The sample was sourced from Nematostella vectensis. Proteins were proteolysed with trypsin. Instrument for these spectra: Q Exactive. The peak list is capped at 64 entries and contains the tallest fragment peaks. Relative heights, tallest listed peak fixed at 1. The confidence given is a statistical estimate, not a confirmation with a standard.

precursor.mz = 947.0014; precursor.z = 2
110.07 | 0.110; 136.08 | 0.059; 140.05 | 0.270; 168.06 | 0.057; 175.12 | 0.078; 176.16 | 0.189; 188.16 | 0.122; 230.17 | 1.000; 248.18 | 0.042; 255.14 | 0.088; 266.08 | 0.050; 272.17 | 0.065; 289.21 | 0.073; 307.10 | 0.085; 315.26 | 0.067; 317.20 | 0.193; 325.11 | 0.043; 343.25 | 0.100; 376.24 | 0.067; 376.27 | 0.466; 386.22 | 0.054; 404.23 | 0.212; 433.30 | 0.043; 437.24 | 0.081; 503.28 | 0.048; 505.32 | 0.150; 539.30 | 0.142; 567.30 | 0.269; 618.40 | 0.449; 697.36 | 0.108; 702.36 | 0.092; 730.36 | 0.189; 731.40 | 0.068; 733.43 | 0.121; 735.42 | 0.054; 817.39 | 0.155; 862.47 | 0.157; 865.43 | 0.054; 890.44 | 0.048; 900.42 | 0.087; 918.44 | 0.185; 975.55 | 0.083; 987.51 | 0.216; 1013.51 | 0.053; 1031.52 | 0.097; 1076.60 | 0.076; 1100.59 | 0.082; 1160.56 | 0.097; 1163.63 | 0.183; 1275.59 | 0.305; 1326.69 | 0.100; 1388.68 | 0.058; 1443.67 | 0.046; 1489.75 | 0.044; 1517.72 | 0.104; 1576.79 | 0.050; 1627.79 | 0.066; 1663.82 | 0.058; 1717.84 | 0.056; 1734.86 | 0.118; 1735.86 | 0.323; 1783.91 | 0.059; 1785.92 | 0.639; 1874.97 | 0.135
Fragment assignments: 376.27 [y1 +K(tmt)], 505.32 [y2 +E], 618.40 [y3 +L], 733.43 [y4 +D], 862.47 [y5 +E], 975.55 [y6 +I], 1076.60 [y7 +T], 1163.63 [y8 +S], 1326.69 [y9 +Y], 1489.75 [y10 +Y], 1576.79 [y11 +S], 317.20 [b1 +(tmt)-S], 404.23 [b2 +S], 567.30 [b3 +Y], 730.36 [b4 +Y], 817.39 [b5 +S], 918.44 [b6 +T], 1031.52 [b7 +I], 1160.56 [b8 +E], 1275.59 [b9 +D], 1388.68 [b10 +L], 1517.72 [b11 +E], 900.42 [b6-H2O], 1013.51 [b7-H2O], 289.21 [a1], 376.24 [a2], 539.30 [a3], 702.36 [a4], 890.44 [a6], 136.08 [Imm-Y], 230.17 [intact tag]
Best candidate: (tmt)-SSYYSTIEDLEK(tmt)
Certainty: 99%
Mods: a TMT 6/10/11-plex tag on the N-terminus and a TMT 6/10/11-plex tag on K12
Molecular formula: C79[13C]8H135N15[15N]2O29
Mass error: +3.3 ppm
Share of listed intensity explained: 59%
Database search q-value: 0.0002
Protein: Polybromo-1 (NEMVEDRAFT_v1g127783, A7SQM8)
Protein's organism: Nematostella vectensis
Precursor neutral mass: 1891.988 Da
Residues the ladder does not order: none